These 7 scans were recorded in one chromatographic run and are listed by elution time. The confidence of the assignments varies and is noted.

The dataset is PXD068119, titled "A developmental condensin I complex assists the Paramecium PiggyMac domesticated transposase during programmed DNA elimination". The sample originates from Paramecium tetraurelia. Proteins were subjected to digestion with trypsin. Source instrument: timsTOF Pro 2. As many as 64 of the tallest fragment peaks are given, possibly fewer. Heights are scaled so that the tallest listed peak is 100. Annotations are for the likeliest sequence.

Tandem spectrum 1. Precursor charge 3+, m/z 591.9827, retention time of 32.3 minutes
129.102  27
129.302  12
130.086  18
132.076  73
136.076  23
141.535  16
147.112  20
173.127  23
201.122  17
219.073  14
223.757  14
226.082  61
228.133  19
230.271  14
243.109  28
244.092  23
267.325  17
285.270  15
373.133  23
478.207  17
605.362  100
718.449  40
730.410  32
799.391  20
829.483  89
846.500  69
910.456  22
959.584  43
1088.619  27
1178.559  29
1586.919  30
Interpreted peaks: y5 605.362, y7-NH3 829.483, y7 846.500, b2-NH3 226.082, y8 959.584, y6 718.449, b2 243.109, y1-H2O 129.102, y9 1088.619, internal NE 244.092, internal SI-CO 173.127, internal NEE 373.133, y1 147.112, internal IN 228.133, y1-NH3 130.086, internal SI 201.122
Peptide call: NQSINEEIQITTQKK
Estimated probability: 99%
Modifications: none | Share of listed intensity explained: 64% | Species: Paramecium tetraurelia | Residues the ladder does not order: N1-Q2, S3-E6, T11-K14

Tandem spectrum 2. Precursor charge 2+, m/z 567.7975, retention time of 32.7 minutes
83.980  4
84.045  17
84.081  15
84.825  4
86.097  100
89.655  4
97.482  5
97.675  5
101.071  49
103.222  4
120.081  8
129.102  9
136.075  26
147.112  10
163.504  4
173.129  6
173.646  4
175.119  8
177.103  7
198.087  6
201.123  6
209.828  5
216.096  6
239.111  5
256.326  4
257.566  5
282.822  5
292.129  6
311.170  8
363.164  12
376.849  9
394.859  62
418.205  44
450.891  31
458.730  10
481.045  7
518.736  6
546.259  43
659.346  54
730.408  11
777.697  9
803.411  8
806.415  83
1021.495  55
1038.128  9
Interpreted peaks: Imm-L/I 86.097, y7 806.415, y9 1021.495, y6 659.346, Imm-Q 101.071, y4 418.205, y5 546.259, Imm-E-H2O 84.045, internal SQF 363.164, y8-H2O++ 458.730, y1 175.119, Imm-F 120.081, b3-H2O 311.170, internal SQ-H2O 198.087, a2 173.129, internal SQ 216.096, b2 201.123
Peptide call: ISQFLQGGER
Estimated probability: 95%
Modifications: none | Share of listed intensity explained: 65% | Species: Paramecium tetraurelia | Residues the ladder does not order: G7-E9

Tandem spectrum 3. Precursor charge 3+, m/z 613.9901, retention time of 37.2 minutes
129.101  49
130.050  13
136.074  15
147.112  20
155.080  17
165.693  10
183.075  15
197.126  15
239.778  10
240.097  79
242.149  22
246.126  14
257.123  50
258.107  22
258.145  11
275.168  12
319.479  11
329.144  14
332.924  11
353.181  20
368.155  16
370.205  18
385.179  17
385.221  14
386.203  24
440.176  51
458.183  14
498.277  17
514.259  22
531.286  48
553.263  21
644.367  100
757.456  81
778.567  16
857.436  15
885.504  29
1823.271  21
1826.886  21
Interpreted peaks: y5 644.367, y6 757.456, internal EQ-H2O 240.097, b4-H2O 440.176, internal QQ 257.123, y1-H2O 129.101, y4 531.286, y7 885.504, y3-NH3 386.203, y4-NH3 514.259, internal QL 242.149, internal EQ 258.107, b5-H2O 553.263, y1 147.112, internal QLQ 370.205, internal QQQ 385.179, b2-H2O 183.075, b4 458.183, internal AEQ 329.144, y2 275.168, y2-NH3 258.145
Peptide call: EAEQLQQQQLLQQQK
Estimated probability: 99%
Modifications: none | Share of listed intensity explained: 74% | Species: Paramecium tetraurelia | Residues the ladder does not order: E1-Q4, L5-Q8

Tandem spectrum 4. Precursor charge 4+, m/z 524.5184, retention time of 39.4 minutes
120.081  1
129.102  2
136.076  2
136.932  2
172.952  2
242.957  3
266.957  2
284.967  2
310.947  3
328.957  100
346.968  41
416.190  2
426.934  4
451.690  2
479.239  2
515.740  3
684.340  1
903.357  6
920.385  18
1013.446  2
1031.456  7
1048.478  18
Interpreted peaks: none made
Peptide call: no confident match

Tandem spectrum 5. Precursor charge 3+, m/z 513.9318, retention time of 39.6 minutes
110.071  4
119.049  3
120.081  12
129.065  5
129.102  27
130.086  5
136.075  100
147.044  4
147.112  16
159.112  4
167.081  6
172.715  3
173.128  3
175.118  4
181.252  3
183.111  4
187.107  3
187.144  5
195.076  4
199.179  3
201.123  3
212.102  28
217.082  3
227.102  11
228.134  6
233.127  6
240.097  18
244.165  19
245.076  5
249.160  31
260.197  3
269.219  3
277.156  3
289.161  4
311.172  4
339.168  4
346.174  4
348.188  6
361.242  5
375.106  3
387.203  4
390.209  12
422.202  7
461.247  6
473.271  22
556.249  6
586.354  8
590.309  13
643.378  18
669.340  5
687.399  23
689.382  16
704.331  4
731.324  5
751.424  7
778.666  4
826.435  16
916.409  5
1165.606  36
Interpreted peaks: Imm-Y 136.075, y10 1165.606, y1-H2O 129.102, y1 147.112, y7 826.435, y6 689.382, y5 590.309, a2 233.127, y1-NH3 130.086, y3 361.242, Imm-H 110.071, y2 260.197
Peptide call: YPNPEIHVNDTLK
Estimated probability: 98%
Modifications: none | Share of listed intensity explained: 41% | Residues the ladder does not order: Y1-N3, P4-I6, N9-D10

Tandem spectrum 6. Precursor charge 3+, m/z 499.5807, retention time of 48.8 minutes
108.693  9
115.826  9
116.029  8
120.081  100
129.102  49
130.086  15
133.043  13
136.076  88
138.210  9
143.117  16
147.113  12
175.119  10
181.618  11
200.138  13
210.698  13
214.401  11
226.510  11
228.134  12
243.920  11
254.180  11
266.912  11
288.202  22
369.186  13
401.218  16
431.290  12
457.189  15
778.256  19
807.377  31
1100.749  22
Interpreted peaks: none made
Peptide call: unassigned

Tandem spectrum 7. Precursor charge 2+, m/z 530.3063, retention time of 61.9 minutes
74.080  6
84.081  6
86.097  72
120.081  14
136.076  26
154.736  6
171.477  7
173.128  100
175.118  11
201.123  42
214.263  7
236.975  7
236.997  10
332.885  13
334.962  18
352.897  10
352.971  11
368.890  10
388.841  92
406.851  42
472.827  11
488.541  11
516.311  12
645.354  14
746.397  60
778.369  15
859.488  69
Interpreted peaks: a2 173.128, Imm-L/I 86.097, y7 859.488, y6 746.397, b2 201.123, y5 645.354, y4 516.311, y1 175.118
Peptide call: SIITELVER
Estimated probability: 95%
Modifications: none | Share of listed intensity explained: 54% | Residues the ladder does not order: S1-I2, L6-E8